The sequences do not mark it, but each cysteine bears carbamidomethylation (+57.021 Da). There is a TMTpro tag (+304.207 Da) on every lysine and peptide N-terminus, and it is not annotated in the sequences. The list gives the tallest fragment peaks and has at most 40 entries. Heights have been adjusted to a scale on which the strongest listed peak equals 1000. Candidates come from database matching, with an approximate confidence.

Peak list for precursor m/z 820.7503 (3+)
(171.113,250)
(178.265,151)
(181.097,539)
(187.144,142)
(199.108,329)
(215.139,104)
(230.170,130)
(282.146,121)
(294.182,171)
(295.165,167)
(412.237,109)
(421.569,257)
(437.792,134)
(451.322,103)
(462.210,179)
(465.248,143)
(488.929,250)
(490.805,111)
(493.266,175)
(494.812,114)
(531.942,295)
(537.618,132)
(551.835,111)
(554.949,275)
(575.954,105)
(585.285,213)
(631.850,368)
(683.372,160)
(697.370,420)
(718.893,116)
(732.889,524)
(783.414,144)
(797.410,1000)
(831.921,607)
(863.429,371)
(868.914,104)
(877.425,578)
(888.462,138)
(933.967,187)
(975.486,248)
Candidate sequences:
- KHNNCMAECLTPTIY | very strong
PTMs: only the fixed ones
Theoretical neutral mass: 2459.2257 Da
Precursor error: +1.4 ppm
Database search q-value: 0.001
Protein match: Creatine kinase S-type, mitochondrial (Ckmt2, Q6P8J7)
Protein positions: 59-73
Species: Mus musculus
Precursor neutral mass: 2459.229 Da
Specificity: one end was not made by the enzyme
Order taken from the database: K1-H2, P12-T13, I14-Y15
Assigned peaks: internal TP-CO = 171.11, internal TP-H2O = 181.10, internal LT-CO = 187.14, internal TP = 199.11, internal LT = 215.14, y2 = 295.17, b2++ = 437.79, y4 = 493.27, b3++ = 494.81, b4++ = 551.84, b5++ = 631.85, b6++ = 697.37, b7++ = 732.89, b8++ = 797.41, b9-NH3++ = 868.91, b9++ = 877.43, b10++ = 933.97, b11-H2O++ = 975.49

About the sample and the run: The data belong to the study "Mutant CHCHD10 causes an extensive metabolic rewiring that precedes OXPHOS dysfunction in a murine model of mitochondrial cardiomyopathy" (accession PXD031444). Sample: Mus musculus. The protease used was trypsin. Spectra were recorded on Orbitrap Fusion Lumos using HCD fragmentation.